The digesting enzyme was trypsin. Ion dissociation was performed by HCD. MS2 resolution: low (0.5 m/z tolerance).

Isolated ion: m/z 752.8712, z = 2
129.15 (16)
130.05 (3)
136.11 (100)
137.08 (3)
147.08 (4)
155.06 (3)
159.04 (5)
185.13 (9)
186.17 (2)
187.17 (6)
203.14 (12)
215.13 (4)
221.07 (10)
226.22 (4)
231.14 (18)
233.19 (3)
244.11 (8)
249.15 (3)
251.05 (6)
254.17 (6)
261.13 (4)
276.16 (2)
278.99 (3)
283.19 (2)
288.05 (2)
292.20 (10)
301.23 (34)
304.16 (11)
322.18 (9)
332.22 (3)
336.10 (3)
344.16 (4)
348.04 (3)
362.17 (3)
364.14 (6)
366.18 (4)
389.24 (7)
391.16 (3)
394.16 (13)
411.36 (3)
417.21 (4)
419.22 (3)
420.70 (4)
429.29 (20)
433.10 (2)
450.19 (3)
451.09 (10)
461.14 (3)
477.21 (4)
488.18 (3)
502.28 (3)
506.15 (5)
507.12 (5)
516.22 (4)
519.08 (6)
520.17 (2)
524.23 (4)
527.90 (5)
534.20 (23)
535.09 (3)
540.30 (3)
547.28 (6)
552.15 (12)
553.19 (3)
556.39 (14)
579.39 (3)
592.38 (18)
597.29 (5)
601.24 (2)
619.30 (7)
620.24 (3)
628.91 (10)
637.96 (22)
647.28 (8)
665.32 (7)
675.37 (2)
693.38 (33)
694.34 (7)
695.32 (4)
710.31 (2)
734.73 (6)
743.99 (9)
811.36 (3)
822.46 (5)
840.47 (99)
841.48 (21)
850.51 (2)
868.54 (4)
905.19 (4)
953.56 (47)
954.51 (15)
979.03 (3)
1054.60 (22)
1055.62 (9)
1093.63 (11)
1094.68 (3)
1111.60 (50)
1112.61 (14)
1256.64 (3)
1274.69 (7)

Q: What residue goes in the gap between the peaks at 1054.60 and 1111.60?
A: The distance between the peaks is 57.00, which fits the residue mass of glycine (G), 57.02.

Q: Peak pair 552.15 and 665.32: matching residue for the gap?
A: A gap of 113.17 fits leucine or isoleucine (L/I), residue mass 113.08.

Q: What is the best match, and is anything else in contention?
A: DDYGTIFTYKGPK 0.99

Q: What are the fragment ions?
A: y(1)-H2O 129.15; immonium Y 136.11; y(1) 147.08; a(2) 203.14; y(2)-H2O 226.22; b(2) 231.14; y(2) 244.11; y(3)-H2O 283.19; y(3) 301.23; a(3) 366.18; b(3) 394.16; y(4)-H2O 411.36; y(7)²⁺ 420.70; y(4) 429.29; b(4)-H2O 433.10; b(4) 451.09; a(5) 524.23; b(5)-H2O 534.20; b(5)-H2O 13C 535.09; b(5) 552.15; b(5) 13C 553.19; y(10)²⁺ 556.39; y(5) 592.38; y(11)-H2O²⁺ 628.91; y(11)²⁺ 637.96; b(6)-H2O 647.28; b(6) 665.32; y(6)-H2O 675.37; y(6) 693.38; y(6) 13C 694.34; precursor-H2O²⁺ 743.99; y(7)-H2O 822.46; y(7) 840.47; y(7) 13C 841.48; y(8) 953.56; y(8) 13C 954.51; y(9) 1054.60; y(9) 13C 1055.62; y(10)-H2O 1093.63; y(10) 1111.60; y(10) 13C 1112.61; y(11)-H2O 1256.64; y(11) 1274.69

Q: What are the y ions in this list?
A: y1, y2, y3, y4, y5, y6, y7, y8, y9, y10 and y11.

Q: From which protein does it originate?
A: Major seminal plasma glycoprotein PSP-I (P35495), residues 36 to 48; it is shared, with other genes numbering 5.

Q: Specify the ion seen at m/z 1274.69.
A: The ion y(11) gives the peak at m/z 1274.69; it corresponds to the last 11 residues (YGTIFTYKGPK), charge 1+.

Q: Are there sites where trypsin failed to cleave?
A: 1 (after K10).